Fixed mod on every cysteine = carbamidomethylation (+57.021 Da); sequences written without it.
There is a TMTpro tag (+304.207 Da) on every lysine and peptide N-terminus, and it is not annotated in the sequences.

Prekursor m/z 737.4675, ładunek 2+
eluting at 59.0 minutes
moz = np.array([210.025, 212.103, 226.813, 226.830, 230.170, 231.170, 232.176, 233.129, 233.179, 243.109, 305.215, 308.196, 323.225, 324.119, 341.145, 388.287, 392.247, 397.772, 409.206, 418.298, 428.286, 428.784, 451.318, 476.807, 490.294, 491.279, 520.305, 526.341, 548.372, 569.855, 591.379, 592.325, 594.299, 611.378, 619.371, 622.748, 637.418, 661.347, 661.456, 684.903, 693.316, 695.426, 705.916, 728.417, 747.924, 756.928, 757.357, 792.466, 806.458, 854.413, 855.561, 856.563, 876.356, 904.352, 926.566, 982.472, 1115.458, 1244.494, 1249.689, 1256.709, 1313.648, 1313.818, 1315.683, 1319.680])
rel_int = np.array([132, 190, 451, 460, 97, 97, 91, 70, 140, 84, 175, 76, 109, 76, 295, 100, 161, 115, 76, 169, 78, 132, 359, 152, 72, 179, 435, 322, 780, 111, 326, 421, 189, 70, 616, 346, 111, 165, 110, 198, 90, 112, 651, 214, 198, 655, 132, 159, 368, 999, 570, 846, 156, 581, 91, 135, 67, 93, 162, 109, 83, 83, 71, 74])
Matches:
1) SQVPPLPK, probability 99%
Elemental formula: C56[13C]14H118N12[15N]4O17
Calculated monoisotopic mass: 1472.9212 Da
Mass error: -0.5 ppm
Share of listed intensity explained: 25%
Precursor neutral mass: 1472.920 Da
What each peak is: {"y1": 451.32, "y2": 548.37, "y3": 661.46, "y5": 855.56, "y5 2+": 428.29, "b1": 392.25, "b2": 520.31, "b3": 619.37, "b6": 926.57, "a3": 591.38, "internal-PPL": 308.20, "cleaved tag": 305.22}
Apparently also in the isolation window: GKGTVSTESGVLNQQPYGFNTR (4+, m/z 737.90): y5 594.30, y6 757.36, y7 854.41, y8 982.47

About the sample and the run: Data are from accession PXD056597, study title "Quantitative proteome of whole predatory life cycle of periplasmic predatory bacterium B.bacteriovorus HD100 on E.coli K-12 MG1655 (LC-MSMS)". The sample under study is from Bdellovibrio bacteriovorus HD100. Experimental condition: strain: HD100 and K-12 MG1655; material: cell pellet; genotype: wild type; medium: Ca/HEPES buffer. The protease here was trypsin. Spectra from Orbitrap Fusion Lumos.